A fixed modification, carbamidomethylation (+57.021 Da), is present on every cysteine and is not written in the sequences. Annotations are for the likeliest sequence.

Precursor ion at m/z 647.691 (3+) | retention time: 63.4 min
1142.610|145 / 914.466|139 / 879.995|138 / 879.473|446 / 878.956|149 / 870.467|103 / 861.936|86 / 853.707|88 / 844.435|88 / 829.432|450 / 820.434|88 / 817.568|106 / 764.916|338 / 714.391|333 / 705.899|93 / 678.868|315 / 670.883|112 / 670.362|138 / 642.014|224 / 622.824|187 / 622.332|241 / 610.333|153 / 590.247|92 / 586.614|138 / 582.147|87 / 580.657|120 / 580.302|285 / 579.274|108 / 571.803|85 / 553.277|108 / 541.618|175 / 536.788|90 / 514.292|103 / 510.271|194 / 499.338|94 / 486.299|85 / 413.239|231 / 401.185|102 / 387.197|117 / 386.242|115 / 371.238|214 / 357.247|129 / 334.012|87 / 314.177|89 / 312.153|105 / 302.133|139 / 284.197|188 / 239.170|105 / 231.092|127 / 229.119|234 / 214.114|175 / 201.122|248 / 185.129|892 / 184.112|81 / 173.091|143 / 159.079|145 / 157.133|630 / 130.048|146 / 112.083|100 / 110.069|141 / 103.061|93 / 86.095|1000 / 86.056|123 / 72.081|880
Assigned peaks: y3 +PVR at 371.24 | y4 +K at 499.34 | y10 at 1142.61 | y10 2+ at 571.80 | y11 2+ +T at 622.33 | y12 2+ +L at 678.87 | y13 2+ +A at 714.39 | y14 2+ +T at 764.92 | y15 2+ +E at 829.43 | y16 2+ +V at 878.96 | b2 +LA at 185.13 | b3 +V at 284.20 | b4 +E at 413.24 | b5 +T at 514.29 | y12-NH3 2+ at 670.36 | y15-H2O 2+ at 820.43 | y16-NH3 2+ at 870.47 | a2 at 157.13 | precursor-NH3 3+ at 642.01 | TA internal at 173.09 | VE-CO internal at 201.12 | VE internal at 229.12 | ETA internal at 302.13 | V immonium at 72.08 | L/I immonium at 86.10
Possible identities:
* LAVETALTGTEDLQKPVR (very strong, 99%)
Calculated monoisotopic mass: 1940.0579 Da; Explained intensity: 60%; Bond coverage: 9 of 17; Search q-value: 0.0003; Protein's organism: Haloferax mediterranei; Order taken from the database: L1-A2, G9-Q14, P16-R18

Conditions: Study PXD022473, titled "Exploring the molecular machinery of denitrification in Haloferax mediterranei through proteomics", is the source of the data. Biological source: Haloferax mediterranei ATCC 33500. Conditions of this sample: strain: R-4 (ATCC 33500); material: membrane fraction (detergent micelles); genotype: wild type; treatment: anaerobic with 50 mM nitrate (denitrifying); time: 6 days anaerobic incubation; medium: 20% salt water with 0.5% yeast extract; extract: Triton X-100 solubilised membrane proteins; method: reversed-phase peptide LC, positive ESI QTOF, Auto MS/MS. Proteolysis: trypsin. Ion dissociation was performed by CID.